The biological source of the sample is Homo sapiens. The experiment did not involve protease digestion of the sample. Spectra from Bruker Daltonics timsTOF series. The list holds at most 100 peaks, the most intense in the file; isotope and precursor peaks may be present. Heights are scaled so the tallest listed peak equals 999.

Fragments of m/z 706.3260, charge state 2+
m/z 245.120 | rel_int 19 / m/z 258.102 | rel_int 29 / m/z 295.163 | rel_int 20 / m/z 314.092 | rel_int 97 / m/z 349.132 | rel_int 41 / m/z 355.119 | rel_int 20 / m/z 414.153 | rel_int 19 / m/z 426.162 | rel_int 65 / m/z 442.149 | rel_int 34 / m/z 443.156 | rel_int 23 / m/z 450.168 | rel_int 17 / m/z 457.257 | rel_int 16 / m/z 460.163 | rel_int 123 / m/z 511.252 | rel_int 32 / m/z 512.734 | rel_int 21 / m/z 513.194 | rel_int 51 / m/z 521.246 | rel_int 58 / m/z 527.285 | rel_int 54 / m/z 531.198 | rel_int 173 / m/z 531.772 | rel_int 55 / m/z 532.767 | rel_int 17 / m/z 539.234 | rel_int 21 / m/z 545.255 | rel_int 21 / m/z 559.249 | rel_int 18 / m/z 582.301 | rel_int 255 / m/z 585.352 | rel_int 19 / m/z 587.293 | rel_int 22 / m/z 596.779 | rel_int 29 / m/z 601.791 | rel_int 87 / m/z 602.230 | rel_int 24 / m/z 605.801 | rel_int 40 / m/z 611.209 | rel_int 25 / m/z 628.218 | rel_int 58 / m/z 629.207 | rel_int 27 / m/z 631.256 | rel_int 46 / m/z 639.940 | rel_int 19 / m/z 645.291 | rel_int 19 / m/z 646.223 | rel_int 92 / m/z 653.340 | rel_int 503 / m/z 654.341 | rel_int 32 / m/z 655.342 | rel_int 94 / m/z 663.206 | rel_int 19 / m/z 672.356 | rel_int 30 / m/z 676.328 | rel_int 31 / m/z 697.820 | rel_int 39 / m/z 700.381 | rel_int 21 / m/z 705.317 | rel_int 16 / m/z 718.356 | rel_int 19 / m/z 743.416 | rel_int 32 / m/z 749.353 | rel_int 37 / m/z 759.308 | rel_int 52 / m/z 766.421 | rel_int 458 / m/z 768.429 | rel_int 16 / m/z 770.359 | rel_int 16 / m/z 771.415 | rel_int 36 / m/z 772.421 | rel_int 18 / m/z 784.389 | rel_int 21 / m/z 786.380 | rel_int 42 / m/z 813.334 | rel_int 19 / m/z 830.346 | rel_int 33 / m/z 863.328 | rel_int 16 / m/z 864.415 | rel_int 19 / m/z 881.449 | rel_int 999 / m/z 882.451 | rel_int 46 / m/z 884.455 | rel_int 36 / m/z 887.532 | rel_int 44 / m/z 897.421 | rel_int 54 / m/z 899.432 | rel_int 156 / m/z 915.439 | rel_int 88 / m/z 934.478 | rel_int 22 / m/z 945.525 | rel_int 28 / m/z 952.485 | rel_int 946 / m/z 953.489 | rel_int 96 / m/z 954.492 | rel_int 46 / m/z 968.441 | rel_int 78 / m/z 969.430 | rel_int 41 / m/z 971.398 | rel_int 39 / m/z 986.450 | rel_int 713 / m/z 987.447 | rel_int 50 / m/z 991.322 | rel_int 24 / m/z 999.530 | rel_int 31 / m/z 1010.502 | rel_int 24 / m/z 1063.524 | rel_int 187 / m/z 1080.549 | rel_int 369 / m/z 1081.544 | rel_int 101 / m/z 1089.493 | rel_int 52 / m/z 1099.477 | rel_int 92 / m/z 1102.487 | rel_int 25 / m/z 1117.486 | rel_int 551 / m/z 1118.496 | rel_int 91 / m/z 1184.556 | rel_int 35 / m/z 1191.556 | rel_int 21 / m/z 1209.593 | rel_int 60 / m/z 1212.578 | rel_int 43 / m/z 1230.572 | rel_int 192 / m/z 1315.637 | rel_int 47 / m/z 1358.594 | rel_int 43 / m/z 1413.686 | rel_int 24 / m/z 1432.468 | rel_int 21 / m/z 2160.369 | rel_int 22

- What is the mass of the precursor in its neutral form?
  Computed: 1410.637 Da. Method: (m/z − 1.00728) × 2.

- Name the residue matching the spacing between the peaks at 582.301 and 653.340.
  Spacing 71.039 -> alanine (A), residue mass 71.037.

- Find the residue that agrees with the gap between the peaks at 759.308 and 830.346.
  Peak-to-peak difference 71.038; matches alanine (A), residue mass 71.037.

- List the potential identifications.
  {"DSEQADIARMLY": 0.99}

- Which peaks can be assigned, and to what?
  295.16  y2
582.30  y4
653.34  y5
766.42  y6
881.45  y7
952.49  y8
1080.55  y9
1209.59  y10
460.16  b4
531.20  b5
646.22  b6
759.31  b7
830.35  b8
986.45  b9
1117.49  b10
559.25  b10++
1230.57  b11
864.42  y7-NH3
934.48  y8-H2O
1063.52  y9-NH3
531.77  y9-H2O++
1191.56  y10-H2O
596.78  y10-NH3++
314.09  b3-H2O
442.15  b4-H2O
513.19  b5-H2O
628.22  b6-H2O
629.21  b6-NH3
968.44  b9-H2O
969.43  b9-NH3
1099.48  b10-H2O
1089.49  a10
697.82  p-NH3++
258.10  int EQ
654.34  y5 M+1
882.45  y7 M+1
953.49  y8 M+1
954.49  y8 M+2
987.45  b9 M+1
1081.54  y9 M+1
1118.50  b10 M+1